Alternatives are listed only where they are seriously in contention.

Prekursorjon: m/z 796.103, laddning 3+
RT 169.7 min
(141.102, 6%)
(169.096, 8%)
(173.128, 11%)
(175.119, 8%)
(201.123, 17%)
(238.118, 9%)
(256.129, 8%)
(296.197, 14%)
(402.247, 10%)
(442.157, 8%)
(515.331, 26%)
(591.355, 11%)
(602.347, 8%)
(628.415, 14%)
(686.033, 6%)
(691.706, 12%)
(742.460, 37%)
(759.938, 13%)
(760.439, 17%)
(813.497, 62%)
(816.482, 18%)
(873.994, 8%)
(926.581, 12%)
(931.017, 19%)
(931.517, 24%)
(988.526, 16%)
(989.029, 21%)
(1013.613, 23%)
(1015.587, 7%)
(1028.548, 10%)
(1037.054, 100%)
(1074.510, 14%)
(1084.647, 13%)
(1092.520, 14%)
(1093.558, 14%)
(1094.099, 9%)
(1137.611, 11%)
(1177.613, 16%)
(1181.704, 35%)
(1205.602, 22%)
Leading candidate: unassigned
Precursor neutral mass: 2385.287 Da

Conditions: Species: Homo sapiens. Experimental condition: material: immortalized podocytes, streptavidin pulldown. Protein digestion was performed with trypsin. Spectrometer: Orbitrap Fusion.